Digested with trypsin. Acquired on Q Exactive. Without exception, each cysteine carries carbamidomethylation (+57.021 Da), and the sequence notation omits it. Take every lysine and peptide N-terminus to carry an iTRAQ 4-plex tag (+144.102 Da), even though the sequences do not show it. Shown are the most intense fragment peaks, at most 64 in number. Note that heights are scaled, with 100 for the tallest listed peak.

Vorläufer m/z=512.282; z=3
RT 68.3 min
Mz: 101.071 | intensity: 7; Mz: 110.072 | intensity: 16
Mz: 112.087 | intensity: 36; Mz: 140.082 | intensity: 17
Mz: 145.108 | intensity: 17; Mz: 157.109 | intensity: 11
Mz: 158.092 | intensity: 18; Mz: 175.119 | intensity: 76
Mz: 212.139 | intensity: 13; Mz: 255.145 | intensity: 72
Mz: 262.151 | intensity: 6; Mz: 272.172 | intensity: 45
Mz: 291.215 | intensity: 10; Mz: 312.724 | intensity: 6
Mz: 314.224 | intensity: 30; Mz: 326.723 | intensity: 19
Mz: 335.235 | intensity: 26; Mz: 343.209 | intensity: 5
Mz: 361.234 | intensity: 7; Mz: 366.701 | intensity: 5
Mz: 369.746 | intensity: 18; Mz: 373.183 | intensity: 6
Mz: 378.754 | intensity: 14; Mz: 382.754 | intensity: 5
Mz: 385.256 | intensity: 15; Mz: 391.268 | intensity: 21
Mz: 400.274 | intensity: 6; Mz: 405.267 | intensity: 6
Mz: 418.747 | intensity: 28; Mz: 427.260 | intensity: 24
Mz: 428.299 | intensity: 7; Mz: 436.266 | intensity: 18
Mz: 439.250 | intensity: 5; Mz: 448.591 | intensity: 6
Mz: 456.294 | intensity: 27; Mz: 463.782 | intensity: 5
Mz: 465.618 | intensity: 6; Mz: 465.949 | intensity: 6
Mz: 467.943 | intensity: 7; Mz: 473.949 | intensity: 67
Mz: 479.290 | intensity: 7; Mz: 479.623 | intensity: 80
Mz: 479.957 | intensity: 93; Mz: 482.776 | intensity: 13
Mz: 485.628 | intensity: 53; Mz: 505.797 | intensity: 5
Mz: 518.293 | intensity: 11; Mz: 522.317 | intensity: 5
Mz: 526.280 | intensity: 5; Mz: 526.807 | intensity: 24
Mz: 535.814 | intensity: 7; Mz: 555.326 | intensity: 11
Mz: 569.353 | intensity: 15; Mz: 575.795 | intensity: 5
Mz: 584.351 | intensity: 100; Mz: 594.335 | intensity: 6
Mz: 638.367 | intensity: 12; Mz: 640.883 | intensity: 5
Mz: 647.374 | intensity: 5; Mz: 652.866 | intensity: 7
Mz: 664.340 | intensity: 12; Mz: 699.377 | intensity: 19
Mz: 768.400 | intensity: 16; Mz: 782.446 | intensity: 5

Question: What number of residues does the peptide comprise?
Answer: Number of residues: 12.

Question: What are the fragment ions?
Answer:
175.12  y1 +R
272.17  y2 +P
385.26  y3 +I
456.29  y4 +A
584.35  y6 +GA
699.38  y7 +D
400.27  b2 +VR
335.24  b4(2+) +LR
575.80  b9(2+)
157.11  y1-H2O
158.09  y1-NH3
255.15  y2-NH3
768.40  y8-H3PO4
326.72  b4-NH3(2+)
369.75  b5-H3PO4(2+)
427.26  b6-H3PO4(2+)
526.81  b9-H3PO4(2+)
479.62  prec-H3PO4(3+)
112.09  immonium R-NH3
145.11  tag ion
479.96  prec-H3PO4(3+) M+1

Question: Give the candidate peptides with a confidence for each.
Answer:
* VRLRS[Phospho]DGAAIPR | 0.99

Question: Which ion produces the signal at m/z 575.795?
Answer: You are looking at b9(2+) at m/z 575.795, which corresponds to the first 9 residues (VRLRSDGAA), charge 2+.

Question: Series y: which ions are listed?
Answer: y1, y2, y3, y4, y6 and y7.

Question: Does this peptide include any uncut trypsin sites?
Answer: Yes; the enzyme missed 2, after R2 and R4.

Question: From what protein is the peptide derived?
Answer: SLIT-ROBO Rho GTPase-activating protein 3 (Srgap3, Q812A2), residues 854 to 865.